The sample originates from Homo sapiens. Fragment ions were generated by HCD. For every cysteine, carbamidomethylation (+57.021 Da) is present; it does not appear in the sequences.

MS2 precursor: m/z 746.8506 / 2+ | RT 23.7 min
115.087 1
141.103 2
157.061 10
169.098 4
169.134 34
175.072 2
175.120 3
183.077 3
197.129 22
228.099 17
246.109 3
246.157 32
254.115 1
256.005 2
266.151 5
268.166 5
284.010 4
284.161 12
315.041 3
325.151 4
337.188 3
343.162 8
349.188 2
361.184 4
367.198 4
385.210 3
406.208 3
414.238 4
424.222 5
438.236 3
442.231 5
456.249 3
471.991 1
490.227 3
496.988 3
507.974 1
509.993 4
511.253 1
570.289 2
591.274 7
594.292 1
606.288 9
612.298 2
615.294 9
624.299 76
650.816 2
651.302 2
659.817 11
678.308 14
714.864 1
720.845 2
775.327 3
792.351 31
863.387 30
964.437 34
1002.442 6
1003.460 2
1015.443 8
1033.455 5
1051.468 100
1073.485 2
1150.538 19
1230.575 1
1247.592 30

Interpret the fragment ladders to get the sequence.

For precursor m/z 746.8506 and charge 2+: neutral mass 1491.687 Da.

Series: y; read from: C-terminus; start: water plus a proton (19.018):
y1 175.120: +156.102 = R
y2 246.157: +71.037 = A
y3 361.184: +115.027 = D
y4 490.227: +129.043 = E
y5 591.274: +101.047 = T
y6 678.308: +87.034 = S
y7 792.351: +114.043 = N
y8 863.387: +71.036 = A
y9 964.437: +101.050 = T
y10 1051.468: +87.031 = S
y11 1150.538: +99.070 = V
y12 1247.592: +97.054 = P
Spacing between the final y ion and MH+: 245.10 = a gap that may be M + N (this step gives no order)

b-ion series, N-terminus onward, starting at 1.007 (a proton):
b2 175.072: +174.065 = possibly S + S
b3 246.109: +71.037 = A
b4 343.162: +97.053 = P
b5 442.231: +99.069 = V

What the steps support is <gap 174.065>APVSTANSTEDAR; they leave the rest open.

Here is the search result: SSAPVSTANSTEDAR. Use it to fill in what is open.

174.065 Da is SS, whose residues add up to 174.064.
Peptide mass: 1491.680 Da (calculated).

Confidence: 0.99
Identified fragments: internal AP-CO 141.103 | b2-H2O 157.061 | internal AP 169.098 | internal PV-CO 169.134 | b2 175.072 | y1 175.120 | internal PV 197.129 | b3-H2O 228.099 | b3 246.109 | y2 246.157 | internal PVS-H2O 266.151 | internal APV 268.166 | internal PVS 284.161 | b4-H2O 325.151 | b4 343.162 | y3 361.184 | internal PVST 385.210 | a5 414.238 | b5-H2O 424.222 | b5 442.231 | internal PVSTA 456.249 | y4 490.227 | b6-H2O 511.253 | internal PVSTAN 570.289 | y5 591.274 | b7-H2O 612.298 | y12-H2O++ 615.294 | y12++ 624.299 | y13-H2O++ 650.816 | y13-NH3++ 651.302 | y13++ 659.817 | y6 678.308 | y7-NH3 775.327 | y7 792.351 | y8 863.387 | y9 964.437 | y10-H2O 1033.455 | y10 1051.468 | y11 1150.538 | y12-NH3 1230.575 | y12 1247.592